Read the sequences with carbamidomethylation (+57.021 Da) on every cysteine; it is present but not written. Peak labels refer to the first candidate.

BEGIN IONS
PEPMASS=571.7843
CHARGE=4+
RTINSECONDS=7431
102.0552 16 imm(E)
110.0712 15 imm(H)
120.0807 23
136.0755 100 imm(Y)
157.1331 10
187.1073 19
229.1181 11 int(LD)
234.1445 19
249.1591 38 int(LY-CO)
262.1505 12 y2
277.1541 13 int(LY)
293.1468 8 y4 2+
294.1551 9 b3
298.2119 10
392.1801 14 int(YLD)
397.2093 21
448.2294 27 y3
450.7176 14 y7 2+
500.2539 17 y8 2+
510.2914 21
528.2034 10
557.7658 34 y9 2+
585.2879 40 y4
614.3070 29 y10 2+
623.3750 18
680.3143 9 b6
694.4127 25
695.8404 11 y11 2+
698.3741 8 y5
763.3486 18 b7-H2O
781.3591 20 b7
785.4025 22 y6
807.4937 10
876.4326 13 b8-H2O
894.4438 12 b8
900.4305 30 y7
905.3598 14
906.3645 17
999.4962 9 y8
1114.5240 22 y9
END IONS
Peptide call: VGHWAETLYLDVDSIHWSR
Certainty: 99%
Molecular formula: C105H150N28O30
Error: +0.4 ppm
Intensity explained: 73%
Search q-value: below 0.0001
From protein: Metabotropic glutamate receptor 3 (Grm3, Q9QYS2)
Organism: Mus musculus
Precursor neutral mass: 2283.108 Da
Stretches of unproven order: V1-H3, W4-E6, S18-R19
Looks chimeric with: AHMGMFTELAILYSK, 3+, precursor 571.29. Ions: 234.1445 = y2, 397.2093 = y3, 510.2914 = y4, 528.2034 = b5, 623.3750 = y5, 694.4127 = y6, 807.4937 = y7, 905.3598 = b8

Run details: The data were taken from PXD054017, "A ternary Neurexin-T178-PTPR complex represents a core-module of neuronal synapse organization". Species in the dataset: Mus musculus and Rattus norvegicus. Conditions of this sample: material: brain membrane fraction; treatment: none (input membranes); method: Q Exactive HF-X, HCD top25. Enzyme used for proteolysis: trypsin. Dissociation method: HCD.